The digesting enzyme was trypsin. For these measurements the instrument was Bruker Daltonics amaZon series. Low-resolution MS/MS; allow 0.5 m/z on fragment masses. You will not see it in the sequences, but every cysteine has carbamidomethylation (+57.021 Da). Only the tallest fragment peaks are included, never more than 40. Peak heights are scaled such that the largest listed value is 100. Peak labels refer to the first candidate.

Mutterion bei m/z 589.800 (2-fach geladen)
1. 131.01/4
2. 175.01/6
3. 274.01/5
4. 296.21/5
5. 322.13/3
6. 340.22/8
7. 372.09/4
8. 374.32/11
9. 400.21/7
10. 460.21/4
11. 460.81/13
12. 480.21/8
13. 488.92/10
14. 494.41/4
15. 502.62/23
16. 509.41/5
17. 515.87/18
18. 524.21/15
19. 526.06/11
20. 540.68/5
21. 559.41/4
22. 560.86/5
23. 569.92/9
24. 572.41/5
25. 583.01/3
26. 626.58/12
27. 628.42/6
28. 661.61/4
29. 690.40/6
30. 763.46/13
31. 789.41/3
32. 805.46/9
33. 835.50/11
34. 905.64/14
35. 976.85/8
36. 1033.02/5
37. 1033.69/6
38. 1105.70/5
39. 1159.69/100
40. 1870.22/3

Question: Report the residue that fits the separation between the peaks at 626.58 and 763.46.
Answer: Delta = 136.88; match: histidine (H) (residue mass 137.06).

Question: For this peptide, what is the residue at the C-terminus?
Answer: K = lysine.

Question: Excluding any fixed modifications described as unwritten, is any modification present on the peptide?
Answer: No, nothing to report.

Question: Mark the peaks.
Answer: [(374.32, "y3"), (626.58, "y5"), (763.46, "y6"), (905.64, "y8"), (976.85, "y9"), (488.92, "y9^2+"), (524.21, "y10^2+"), (274.01, "b3"), (690.40, "b7"), (805.46, "b8"), (460.21, "b9^2+"), (175.01, "a2")]

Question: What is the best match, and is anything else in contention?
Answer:
1) MAAAAHHDNIK (confidence 0.99)